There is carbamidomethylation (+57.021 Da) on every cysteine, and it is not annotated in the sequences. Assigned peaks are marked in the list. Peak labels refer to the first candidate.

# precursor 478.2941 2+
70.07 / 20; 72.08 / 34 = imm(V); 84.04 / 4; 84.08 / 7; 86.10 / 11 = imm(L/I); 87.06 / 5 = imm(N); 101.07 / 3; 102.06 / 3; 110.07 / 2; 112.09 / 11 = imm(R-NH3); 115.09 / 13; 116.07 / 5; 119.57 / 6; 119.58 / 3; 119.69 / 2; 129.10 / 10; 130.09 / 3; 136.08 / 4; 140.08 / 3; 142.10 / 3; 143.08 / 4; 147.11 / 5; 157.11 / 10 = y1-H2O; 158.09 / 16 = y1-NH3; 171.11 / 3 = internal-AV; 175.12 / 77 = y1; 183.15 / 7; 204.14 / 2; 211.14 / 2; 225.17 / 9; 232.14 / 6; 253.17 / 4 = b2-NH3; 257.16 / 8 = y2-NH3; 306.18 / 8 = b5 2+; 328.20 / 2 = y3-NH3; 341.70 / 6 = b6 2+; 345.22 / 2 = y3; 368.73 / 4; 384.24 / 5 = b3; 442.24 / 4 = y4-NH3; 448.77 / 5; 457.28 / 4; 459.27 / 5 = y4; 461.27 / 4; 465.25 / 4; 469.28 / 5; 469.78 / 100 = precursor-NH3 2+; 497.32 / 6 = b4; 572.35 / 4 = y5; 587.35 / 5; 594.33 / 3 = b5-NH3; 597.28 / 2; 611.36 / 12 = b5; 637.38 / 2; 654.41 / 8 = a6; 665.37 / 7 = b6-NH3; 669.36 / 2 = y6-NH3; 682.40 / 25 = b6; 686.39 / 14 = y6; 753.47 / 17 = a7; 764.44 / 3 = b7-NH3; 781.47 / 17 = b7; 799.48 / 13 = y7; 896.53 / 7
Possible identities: {"RLNINAVR": "99%"}
Mass error: +1.4 ppm
Matched intensity: 72%
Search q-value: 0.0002
Source protein: Beta-galactosidase (PBR_1723, D8DW02)
Location: 401-408
Protein's organism: Segatella baroniae
Order not fixed by the main ion series: none

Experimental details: Taxon: Segatella baroniae B14. Sample details: strain: B14; material: cells; medium: M2-B. Enzyme used for proteolysis: trypsin. Acquisition: HCD on Q Exactive HF.